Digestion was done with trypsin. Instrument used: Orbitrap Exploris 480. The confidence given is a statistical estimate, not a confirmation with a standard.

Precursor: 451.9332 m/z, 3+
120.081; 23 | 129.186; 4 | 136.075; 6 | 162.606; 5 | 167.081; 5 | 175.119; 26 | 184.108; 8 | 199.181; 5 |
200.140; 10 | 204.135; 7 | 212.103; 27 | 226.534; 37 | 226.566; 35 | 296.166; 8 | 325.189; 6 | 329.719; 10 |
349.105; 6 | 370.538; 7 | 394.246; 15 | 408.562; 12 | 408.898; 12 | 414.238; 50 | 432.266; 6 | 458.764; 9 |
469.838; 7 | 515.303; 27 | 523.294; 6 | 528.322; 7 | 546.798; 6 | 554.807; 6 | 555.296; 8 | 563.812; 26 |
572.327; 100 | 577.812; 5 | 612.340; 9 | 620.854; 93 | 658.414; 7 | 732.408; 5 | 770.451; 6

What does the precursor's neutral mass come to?
1352.778 Da = 3 × (m/z − 1.00728).

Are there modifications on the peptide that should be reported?
No, none.

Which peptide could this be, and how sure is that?
IPNLEELITRR
Certainty: 99%

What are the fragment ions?
572.327 y9++
620.854 y10++
414.238 y10+++
515.303 y8++
212.103 internal-PN
175.119 y1+
563.812 y9-NH3++
394.246 y6++
329.719 y5++
612.340 y10-NH3++
458.764 y7++
184.108 internal-PN-CO
528.322 y4-NH3+
325.189 b3+
432.266 y3+
770.451 y6-NH3+